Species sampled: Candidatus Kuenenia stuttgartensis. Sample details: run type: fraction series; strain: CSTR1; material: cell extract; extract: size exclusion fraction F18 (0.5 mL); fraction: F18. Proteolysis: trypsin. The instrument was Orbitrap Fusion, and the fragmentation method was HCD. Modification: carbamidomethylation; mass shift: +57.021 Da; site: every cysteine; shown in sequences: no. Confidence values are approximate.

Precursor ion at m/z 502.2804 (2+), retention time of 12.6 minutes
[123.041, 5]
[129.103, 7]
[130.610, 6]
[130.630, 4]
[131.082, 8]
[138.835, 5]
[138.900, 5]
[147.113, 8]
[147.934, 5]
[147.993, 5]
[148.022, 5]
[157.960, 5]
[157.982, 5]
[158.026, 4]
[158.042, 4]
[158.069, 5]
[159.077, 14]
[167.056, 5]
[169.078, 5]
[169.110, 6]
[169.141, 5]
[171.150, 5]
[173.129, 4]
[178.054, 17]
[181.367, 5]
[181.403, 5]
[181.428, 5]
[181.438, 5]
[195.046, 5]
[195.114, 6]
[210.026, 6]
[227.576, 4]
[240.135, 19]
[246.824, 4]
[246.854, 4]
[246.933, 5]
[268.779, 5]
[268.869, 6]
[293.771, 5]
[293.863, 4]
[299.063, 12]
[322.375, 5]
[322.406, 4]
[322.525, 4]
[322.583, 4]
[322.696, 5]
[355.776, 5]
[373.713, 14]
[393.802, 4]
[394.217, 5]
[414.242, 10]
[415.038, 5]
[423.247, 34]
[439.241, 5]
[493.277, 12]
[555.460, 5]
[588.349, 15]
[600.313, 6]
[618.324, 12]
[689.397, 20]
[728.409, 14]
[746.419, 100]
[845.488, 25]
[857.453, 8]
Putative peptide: GTVGTGRVEK, 99%
Chemical formula: C41H74N14O15
Theoretical neutral mass: 1002.5458 Da
Matched intensity: 54%
Precursor neutral mass: 1002.546 Da
Residues whose order the peaks leave open: G1-T2, G6-V8
Assigned peaks: {"y1-H2O+": 129.103, "a2+": 131.082, "y1+": 147.113, "b2+": 159.077, "b3-H2O+": 240.135, "y7++": 373.713, "y8-H2O++": 414.242, "y8++": 423.247, "precursor-H2O++": 493.277, "y5+": 588.349, "y6+": 689.397, "b8+": 728.409, "y7+": 746.419, "y8+": 845.488, "b9+": 857.453}